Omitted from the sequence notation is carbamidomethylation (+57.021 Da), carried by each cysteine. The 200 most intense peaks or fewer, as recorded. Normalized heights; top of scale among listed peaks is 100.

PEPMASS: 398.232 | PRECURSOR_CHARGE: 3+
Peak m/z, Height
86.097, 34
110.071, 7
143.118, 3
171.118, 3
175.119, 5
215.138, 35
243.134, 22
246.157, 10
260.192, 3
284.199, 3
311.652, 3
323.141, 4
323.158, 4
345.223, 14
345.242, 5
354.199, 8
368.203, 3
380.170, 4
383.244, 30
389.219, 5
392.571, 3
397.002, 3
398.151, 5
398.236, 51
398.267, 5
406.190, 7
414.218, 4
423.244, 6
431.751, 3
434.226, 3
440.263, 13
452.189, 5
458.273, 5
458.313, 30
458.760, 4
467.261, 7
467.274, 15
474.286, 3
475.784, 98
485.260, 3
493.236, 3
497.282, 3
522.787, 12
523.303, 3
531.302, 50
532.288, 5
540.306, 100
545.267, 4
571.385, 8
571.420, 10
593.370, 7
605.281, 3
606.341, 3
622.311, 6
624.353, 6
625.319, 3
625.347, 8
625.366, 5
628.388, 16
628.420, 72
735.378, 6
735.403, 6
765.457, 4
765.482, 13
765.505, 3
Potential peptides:
  LEANHGLLVAR	0.99
Modified residues: none
Monoisotopic mass: 1191.6724 Da
Intensity explained: 69%
Bonds covered: 10 of 10
Protein: Caveolae-associated protein 3 (CAVIN3, Q969G5)
Protein's organism: Homo sapiens
Measured neutral mass: 1191.674 Da
Residues whose order the peaks leave open: none
Peak annotations:
* 175.12 = y1
* 246.16 = y2
* 345.22 = y3
* 458.31 = y4
* 571.39 = y5
* 628.42 = y6
* 765.48 = y7
* 383.24 = y7²⁺
* 440.26 = y8²⁺
* 475.78 = y9²⁺
* 540.31 = y10²⁺
* 243.13 = b2
* 311.65 = b6²⁺
* 735.38 = b7
* 431.75 = y8-NH3²⁺
* 467.26 = y9-NH3²⁺
* 531.30 = y10-H2O²⁺
* 605.28 = b6-NH3
* 215.14 = a2
* 284.20 = internal-GLL
* 380.17 = internal-ANHG
* 452.19 = internal-EANH
* 86.10 = immonium L/I
* 110.07 = immonium H

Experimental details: Sample from Homo sapiens. The proteins had been digested by trypsin. Instrument = TripleTOF 5600.